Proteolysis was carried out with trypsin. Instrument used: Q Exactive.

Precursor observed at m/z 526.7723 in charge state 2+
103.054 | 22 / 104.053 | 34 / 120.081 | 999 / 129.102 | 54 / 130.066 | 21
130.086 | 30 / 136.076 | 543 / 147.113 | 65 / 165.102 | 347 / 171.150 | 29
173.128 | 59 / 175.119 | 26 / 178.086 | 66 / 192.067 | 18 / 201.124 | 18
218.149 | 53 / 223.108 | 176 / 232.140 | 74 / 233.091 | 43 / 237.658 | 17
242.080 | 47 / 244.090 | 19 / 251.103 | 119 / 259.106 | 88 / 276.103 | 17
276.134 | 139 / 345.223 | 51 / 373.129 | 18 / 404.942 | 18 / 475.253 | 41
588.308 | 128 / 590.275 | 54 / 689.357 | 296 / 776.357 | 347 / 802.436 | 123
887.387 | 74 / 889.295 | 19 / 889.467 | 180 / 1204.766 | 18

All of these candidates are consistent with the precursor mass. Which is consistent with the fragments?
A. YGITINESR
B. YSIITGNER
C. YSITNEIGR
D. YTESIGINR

Candidate C: YSITNEIGR.

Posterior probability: 99%
Marked peaks: 136.076 [Y immonium] | 175.119 [y1] | 223.108 [a2] | 232.140 [y2] | 233.091 [b2-H2O] | 251.103 [b2] | 345.223 [y3] | 588.308 [y5] | 689.357 [y6] | 802.436 [y7] | 889.467 [y8]